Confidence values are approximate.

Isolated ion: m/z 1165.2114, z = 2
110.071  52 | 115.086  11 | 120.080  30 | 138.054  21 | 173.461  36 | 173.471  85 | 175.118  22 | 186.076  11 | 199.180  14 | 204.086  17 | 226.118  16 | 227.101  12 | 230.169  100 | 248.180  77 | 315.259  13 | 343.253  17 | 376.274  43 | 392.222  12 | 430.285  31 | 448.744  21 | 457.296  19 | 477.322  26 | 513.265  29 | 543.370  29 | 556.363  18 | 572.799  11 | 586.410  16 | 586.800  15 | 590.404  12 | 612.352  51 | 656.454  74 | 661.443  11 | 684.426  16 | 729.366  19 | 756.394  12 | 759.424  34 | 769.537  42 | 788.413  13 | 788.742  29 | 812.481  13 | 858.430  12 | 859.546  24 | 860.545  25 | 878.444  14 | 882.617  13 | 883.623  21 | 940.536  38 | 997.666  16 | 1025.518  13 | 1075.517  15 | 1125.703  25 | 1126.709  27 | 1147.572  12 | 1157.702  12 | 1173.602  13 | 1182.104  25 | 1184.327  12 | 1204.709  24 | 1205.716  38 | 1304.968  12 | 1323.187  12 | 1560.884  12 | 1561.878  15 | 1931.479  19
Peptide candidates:
  [TMT6plex]-ISLLIINEPFTPTAITK[TMT6plex]	secure
Molecular formula: C104[13C]8H187N21[15N]2O29 | Monoisotopic mass: 2328.4074 Da | Precursor mass error: +0.4 ppm | Bonds covered: 12 of 16 | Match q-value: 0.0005 | Protein match: Cyclin-D1-binding protein 1-like N-terminal domain-containing protein (CTHT_0046410, G0S9M3) | Residues: 78-94 | Species: Chaetomium thermophilum | Precursor neutral mass: 2328.408 Da | Residues whose order the peaks leave open: N7-E8, P9-T11, P12-T13
Peaks accounted for: 120.080 imm F, 230.169 cleaved tag, 315.259 a1, 343.253 b1, 376.274 y1, 430.285 b2, 477.322 y2, 543.370 b3, 590.404 y3, 656.454 b4, 661.443 y4, 769.537 b5, 859.546 y6, 860.545 y6 isotope, 882.617 b6, 1125.703 b8, 1126.709 b8 isotope, 1204.709 y9, 1560.884 y12, 1561.878 y12 isotope

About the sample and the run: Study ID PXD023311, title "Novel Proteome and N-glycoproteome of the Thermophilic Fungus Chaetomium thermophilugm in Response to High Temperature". The sample was obtained from Thermochaetoides thermophila. Conditions of this sample: strain: CGMCC 3.17990; material: mycelium; medium: CCM medium; time: 3 days growth; temperature: 30, 50 and 55 °C mixed in one TMT set; fraction: 9. The peptides come from proteins digested with trypsin. Peptides were fragmented with HCD and the spectra were recorded on Q Exactive Plus.